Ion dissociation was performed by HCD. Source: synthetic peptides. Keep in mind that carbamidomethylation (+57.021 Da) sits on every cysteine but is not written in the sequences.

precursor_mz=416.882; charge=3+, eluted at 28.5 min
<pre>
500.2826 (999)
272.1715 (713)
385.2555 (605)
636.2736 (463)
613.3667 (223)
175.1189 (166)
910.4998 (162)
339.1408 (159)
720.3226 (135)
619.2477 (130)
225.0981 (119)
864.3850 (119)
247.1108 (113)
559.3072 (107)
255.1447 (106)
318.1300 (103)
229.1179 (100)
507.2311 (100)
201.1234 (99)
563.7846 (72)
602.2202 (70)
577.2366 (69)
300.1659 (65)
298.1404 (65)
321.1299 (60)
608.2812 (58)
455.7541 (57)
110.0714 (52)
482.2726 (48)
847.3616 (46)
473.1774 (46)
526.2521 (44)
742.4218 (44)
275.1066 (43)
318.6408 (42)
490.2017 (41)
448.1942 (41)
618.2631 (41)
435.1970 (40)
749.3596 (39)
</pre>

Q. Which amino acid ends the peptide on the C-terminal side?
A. Arginine, written R.

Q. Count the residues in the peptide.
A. A total of 11 residues.

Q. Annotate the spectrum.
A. 500.2826 -> y4 | 272.1715 -> y2 | 385.2555 -> y3 | 636.2736 -> b6 | 613.3667 -> y5 | 175.1189 -> y1 | 910.4998 -> y8 | 339.1408 -> b3 | 619.2477 -> b6-NH3 | 225.0981 -> internal SH | 864.3850 -> b8 | 255.1447 -> y2-NH3 | 229.1179 -> internal LD | 507.2311 -> b5 | 201.1234 -> internal LD-CO | 298.1404 -> internal PAE | 321.1299 -> b3-H2O | 608.2812 -> a6 | 455.7541 -> y8++ | 110.0714 -> H immonium | 482.2726 -> y4-H2O | 847.3616 -> b8-NH3 | 526.2521 -> internal PAELD | 318.6408 -> b6++ | 490.2017 -> b5-NH3 | 618.2631 -> b6-H2O | 435.1970 -> internal HPAE | 749.3596 -> b7

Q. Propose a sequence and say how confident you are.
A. NSHPAELDLPR
Match probability: 99%

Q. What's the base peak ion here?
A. Ion y4 is the peak at m/z 500.2826: the last 4 residues (DLPR), charge 1+.

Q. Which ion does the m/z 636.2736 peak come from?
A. The peak at m/z 636.2736 is b6: the first 6 residues (NSHPAE), charge 1+.